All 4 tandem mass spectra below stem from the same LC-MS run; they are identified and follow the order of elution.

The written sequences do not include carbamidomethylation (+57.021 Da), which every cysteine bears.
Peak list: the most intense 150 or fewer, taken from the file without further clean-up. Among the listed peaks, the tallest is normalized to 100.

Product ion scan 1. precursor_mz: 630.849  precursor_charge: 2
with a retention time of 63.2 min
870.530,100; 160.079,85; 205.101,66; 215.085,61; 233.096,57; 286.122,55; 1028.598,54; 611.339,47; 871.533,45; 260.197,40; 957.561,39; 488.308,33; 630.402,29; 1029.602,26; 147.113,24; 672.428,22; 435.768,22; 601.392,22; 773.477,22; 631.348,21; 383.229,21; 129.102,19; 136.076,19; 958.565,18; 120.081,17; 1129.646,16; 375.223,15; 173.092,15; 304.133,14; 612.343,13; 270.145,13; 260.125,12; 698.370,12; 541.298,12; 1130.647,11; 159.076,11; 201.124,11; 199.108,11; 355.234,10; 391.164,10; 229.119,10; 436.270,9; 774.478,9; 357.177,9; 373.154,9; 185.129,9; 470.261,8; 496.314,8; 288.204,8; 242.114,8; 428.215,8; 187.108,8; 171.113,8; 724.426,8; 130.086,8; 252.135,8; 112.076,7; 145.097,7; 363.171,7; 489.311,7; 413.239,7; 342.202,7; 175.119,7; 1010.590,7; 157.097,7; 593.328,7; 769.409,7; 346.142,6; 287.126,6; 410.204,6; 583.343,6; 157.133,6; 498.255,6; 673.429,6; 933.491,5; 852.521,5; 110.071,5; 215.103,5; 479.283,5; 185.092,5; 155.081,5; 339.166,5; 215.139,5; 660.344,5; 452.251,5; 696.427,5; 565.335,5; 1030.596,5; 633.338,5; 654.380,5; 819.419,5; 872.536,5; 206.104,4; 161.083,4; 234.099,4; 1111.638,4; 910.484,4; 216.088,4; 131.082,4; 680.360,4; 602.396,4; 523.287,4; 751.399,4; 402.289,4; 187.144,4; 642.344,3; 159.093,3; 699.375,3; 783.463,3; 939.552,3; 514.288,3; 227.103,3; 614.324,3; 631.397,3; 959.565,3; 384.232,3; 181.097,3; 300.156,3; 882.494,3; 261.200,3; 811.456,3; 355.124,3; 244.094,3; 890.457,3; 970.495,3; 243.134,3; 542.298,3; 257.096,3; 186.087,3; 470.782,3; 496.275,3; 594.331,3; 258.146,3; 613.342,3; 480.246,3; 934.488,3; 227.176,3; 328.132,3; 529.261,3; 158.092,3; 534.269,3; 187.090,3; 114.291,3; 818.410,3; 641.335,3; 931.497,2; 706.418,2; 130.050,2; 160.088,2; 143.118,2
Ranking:
#1 MTASPTAILDIK (0.99)
Theoretical neutral mass: 1259.6795 Da
What each peak is: y1-18 129.102, y1-17 130.086, internal-AS-28 131.082, internal-TA-28 145.097, y1 147.113, internal-TA-18 155.081, internal-SP-28 157.097, internal-AI-28 157.133, internal-AS 159.076, internal-PT-28 171.113, internal-TA 173.092, internal-PT-18 181.097, internal-SP 185.092, internal-AI 185.129, internal-PT 199.108, internal-LD-28 201.124, a2 205.101, a2+i 206.104, b2-18 215.085, b2-18+i 216.088, internal-IL 227.176, internal-LD 229.119, b2 233.096, b2+i 234.099, internal-TAS-18 242.114, internal-PTA-18 252.135, internal-TAS 260.125, y2 260.197, y2+i 261.200, internal-PTA 270.145, b3-18 286.122, b3-18+i 287.126, b3 304.133, internal-ILD 342.202, internal-TASP 357.177, a4 363.171, b4-18 373.154, y3 375.223, internal-PTAI 383.229, internal-PTAI+i 384.232, b4 391.164, internal-AILD 413.239, y8^2 435.768, y8^2+i 436.270, y9^2 479.283, y4 488.308, y4+i 489.311, internal-PTAIL 496.314, y5 601.392, y5+i 602.396, internal-PTAILD 611.339, internal-PTAILD+i 612.343, internal-PTAILD+2i 613.342, y6 672.428, y6+i 673.429, y7 773.477, y7+i 774.478, y8-18 852.521, y8 870.530, y8+i 871.533, y8+2i 872.536, y9-18 939.552, y9 957.561, y9+i 958.565, y9+2i 959.565, y10-18 1010.590, y10 1028.598, y10+i 1029.602, y10+2i 1030.596, y11-18 1111.638, y11 1129.646, y11+i 1130.647

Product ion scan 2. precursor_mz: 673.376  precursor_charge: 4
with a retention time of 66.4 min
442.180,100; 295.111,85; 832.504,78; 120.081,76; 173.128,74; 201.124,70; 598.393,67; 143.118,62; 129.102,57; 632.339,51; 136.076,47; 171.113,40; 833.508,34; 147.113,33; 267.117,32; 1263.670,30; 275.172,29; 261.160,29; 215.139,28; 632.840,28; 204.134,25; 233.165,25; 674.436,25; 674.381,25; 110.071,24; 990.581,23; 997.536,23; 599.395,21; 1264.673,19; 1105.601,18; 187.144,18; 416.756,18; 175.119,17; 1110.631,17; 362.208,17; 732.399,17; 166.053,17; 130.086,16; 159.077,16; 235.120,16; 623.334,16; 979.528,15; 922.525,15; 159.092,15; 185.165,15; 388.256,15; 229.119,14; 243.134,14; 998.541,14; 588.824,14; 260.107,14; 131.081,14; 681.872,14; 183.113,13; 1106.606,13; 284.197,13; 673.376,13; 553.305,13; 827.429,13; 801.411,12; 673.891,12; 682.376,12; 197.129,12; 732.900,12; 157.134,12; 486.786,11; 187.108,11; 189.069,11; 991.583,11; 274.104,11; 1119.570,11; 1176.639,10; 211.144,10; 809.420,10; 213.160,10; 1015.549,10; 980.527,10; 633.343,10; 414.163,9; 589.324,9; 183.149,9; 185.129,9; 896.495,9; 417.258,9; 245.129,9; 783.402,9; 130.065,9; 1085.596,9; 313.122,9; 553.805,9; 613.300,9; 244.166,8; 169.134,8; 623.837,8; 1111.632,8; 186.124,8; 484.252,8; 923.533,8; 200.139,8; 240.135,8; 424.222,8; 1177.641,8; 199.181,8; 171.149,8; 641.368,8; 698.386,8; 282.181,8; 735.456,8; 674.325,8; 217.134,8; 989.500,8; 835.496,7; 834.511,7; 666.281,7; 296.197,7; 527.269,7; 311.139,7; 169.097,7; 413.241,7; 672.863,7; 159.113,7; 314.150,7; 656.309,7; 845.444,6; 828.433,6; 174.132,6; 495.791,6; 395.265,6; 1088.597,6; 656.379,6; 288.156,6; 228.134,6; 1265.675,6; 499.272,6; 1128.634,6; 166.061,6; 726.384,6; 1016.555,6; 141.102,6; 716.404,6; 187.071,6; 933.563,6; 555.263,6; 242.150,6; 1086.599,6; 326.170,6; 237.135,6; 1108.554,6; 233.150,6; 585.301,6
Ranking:
#1 AVIEGSPFITLVTVSADGTPHPIIAGK (0.99)
Theoretical neutral mass: 2689.4691 Da
What each peak is: immonium H 110.071, immonium F 120.081, y1-18 129.102, y1-17 130.086, internal-SA-28 131.081, a2 143.118, y1 147.113, internal-IA-28 157.134, internal-SA 159.077, b2 171.113, internal-VT-28 173.128, internal-VT-28+i 174.132, internal-VT-18 183.113, internal-PI-28 183.149, internal-IA 185.129, internal-VI-28 185.165, y2-18 186.124, internal-EG 187.071, y2-17 187.108, internal-IT-28 187.144, internal-IT-18 197.129, internal-VT 201.124, y2 204.134, internal-PI 211.144, internal-VI 213.160, internal-IT 215.139, internal-PF-28 217.134, internal-FI-28 233.165, internal-PH 235.120, internal-IAG 242.150, internal-IE 243.134, internal-PF 245.129, internal-FI 261.160, internal-EGS 274.104, y3 275.172, b3 284.197, internal-TVS 288.156, internal-FIT 362.208, y4 388.256, internal-PIIA 395.265, b4 413.241, y8^2 416.756, y8^2+i 417.258, y10-18^2 486.786, y10^2 495.791, y11^2 553.305, y11^2+i 553.805, y12^2 588.824, y12^2+i 589.324, y6 598.393, y6+i 599.395, y13-18^2 623.334, y13-18^2+i 623.837, y13^2 632.339, y13^2+i 632.840, y13^2+2i 633.343, precursor^4 673.376, y14^2 681.872, y14^2+i 682.376, y15^2 732.399, y15^2+i 732.900, y7 735.456, b8-18 783.402, b8 801.411, y8 832.504, y8+i 833.508, y8+2i 834.511, b9-18 896.495, y10 990.581, y10+i 991.583, b10-18 997.536, b10-18+i 998.541, b10 1015.549, b10+i 1016.555, y11 1105.601, y11+i 1106.606, b11-18 1110.631, b11-18+i 1111.632, b11 1128.634, y12 1176.639, y12+i 1177.641, y13 1263.670, y13+i 1264.673, y13+2i 1265.675

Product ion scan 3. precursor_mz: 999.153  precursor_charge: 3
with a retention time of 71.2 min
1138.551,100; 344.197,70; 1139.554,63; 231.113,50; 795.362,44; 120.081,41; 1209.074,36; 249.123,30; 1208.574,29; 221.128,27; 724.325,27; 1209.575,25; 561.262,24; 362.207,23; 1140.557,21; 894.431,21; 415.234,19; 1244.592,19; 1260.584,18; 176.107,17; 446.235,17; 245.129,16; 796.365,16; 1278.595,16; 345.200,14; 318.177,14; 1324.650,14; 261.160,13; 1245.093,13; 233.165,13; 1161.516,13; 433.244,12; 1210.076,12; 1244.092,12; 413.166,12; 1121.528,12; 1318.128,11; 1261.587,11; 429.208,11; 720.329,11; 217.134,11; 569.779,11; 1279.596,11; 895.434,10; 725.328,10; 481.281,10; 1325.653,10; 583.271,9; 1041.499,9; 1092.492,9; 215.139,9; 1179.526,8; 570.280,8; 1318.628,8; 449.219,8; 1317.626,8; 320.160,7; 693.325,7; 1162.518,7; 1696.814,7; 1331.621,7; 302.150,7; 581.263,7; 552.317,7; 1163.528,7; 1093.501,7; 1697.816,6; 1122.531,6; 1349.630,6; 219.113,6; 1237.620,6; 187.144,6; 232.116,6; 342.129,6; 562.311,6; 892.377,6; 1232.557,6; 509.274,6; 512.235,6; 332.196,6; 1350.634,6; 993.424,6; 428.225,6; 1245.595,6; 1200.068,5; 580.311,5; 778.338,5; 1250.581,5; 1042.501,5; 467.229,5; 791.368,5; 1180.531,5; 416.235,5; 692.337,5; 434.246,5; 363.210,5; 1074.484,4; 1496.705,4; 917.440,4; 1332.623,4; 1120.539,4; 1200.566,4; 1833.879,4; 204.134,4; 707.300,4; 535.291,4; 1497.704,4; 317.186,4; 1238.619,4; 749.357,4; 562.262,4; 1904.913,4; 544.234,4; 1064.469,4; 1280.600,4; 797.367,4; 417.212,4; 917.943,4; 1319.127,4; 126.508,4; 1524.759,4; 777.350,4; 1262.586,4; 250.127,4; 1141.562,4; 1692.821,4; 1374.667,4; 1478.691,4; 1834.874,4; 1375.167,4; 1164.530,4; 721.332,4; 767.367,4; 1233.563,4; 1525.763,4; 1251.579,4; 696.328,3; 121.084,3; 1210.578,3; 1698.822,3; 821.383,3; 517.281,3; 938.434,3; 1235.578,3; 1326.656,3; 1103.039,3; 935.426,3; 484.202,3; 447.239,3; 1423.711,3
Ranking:
#1 FTLFAPDEAVAHGDTVSVPFVAYDQNGK (0.99)
Theoretical neutral mass: 2994.4400 Da
What each peak is: immonium F 120.081, immonium F+i 121.084, internal-TL-28 187.144, y2 204.134, internal-TL 215.139, internal-PF-28 217.134, internal-FA 219.113, a2 221.128, b2-18 231.113, b2-18+i 232.116, internal-LF-28 233.165, internal-PF 245.129, b2 249.123, b2+i 250.127, internal-LF 261.160, y3 318.177, internal-LFA 332.196, internal-PDE 342.129, b3-18 344.197, b3-18+i 345.200, b3 362.207, b3+i 363.210, internal-APDE 413.166, internal-PFVA 415.234, internal-PFVA+i 416.235, y4-18 428.225, y4-17 429.208, internal-TLFA 433.244, internal-TLFA+i 434.246, y4 446.235, y4+i 447.239, a4 481.281, b4 509.274, internal-PDEAV 512.235, y5-17 544.234, a5 552.317, y5 561.262, y5+i 562.262, y10^2 569.779, y10^2+i 570.280, b5 580.311, internal-PDEAVA 583.271, internal-PFVAYD 693.325, y6-17 707.300, y6 724.325, y6+i 725.328, y7-18 777.350, y7-17 778.338, y7 795.362, y7+i 796.365, y7+2i 797.367, y8 894.431, y8+i 895.434, y17^2 917.440, y17^2+i 917.943, y9 1041.499, y9+i 1042.501, y10-18 1120.539, y10-17 1121.528, y10-17+i 1122.531, y10 1138.551, y10+i 1139.554, y10+2i 1140.557, y10+3i 1141.562, y23-17^2 1200.068, y23-17^2+i 1200.566, y23^2 1208.574, y23^2+i 1209.074, y23^2+2i 1209.575, y23^2+3i 1210.076, y24-17^2 1235.578, y11 1237.620, y11+i 1238.619, y24^2 1244.092, y24^2+i 1244.592, y24^2+2i 1245.093, y24^2+3i 1245.595, y25^2 1317.626, y25^2+i 1318.128, y25^2+2i 1318.628, y25^2+3i 1319.127, y12 1324.650, y12+i 1325.653, y12+2i 1326.656, y13 1423.711, y14 1524.759, y14+i 1525.763, y16 1696.814, y16+i 1697.816, y16+2i 1698.822, y17 1833.879, y17+i 1834.874, y18 1904.913

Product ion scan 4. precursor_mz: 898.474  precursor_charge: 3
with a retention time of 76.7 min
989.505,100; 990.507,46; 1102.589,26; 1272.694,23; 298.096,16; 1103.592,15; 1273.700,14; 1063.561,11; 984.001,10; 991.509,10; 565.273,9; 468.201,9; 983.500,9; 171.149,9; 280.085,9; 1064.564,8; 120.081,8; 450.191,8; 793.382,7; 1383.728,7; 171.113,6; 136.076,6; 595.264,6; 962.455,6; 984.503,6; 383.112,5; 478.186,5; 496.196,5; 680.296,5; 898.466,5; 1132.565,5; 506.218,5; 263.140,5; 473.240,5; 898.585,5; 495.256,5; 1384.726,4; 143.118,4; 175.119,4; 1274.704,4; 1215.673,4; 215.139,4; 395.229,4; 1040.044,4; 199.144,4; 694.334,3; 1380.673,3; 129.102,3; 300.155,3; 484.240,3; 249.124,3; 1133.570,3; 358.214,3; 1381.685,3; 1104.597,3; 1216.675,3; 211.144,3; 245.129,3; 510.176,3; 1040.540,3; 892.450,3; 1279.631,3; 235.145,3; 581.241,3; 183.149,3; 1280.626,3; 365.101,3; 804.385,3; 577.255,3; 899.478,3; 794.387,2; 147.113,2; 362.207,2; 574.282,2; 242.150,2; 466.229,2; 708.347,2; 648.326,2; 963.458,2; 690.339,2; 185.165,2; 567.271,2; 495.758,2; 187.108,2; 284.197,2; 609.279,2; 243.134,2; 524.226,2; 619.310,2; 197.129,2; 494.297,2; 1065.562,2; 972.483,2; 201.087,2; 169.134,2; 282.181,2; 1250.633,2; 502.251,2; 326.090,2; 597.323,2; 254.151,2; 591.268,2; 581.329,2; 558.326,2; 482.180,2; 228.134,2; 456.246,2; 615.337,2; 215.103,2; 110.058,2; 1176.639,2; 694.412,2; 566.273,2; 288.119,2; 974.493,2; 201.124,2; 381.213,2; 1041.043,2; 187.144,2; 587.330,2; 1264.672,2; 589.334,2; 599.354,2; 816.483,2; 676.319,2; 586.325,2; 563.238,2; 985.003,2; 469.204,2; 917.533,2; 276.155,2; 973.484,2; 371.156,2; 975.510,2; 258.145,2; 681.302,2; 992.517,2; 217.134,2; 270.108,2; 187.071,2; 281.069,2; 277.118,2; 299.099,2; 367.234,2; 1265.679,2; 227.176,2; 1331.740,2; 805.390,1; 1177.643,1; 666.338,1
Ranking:
#1 IGETTIIPFIDITFGLGTGGGGGKDEK (0.90)
Theoretical neutral mass: 2692.3960 Da
What each peak is: immonium F 120.081, y1-18 129.102, a2 143.118, y1 147.113, b2 171.113, y2-18 258.145, y2 276.155, b3 300.155, b5-18 484.240, b5 502.251, b6-18 597.323, b6 615.337, y7 690.339, y9 804.385, y9+i 805.390, y11 962.455, y11+i 963.458, y20-18^2 974.493, y20^2 983.500, y20^2+i 984.001, y20^2+2i 984.503, y20^2+3i 985.003, y21^2 1040.044, y21^2+i 1040.540, y21^2+2i 1041.043, y13 1132.565, y13+i 1133.570, y14 1279.631, y14+i 1280.626, y15 1380.673, y15+i 1381.685

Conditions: Proteins were digested with trypsin. These are HCD spectra acquired on Orbitrap Exploris 480.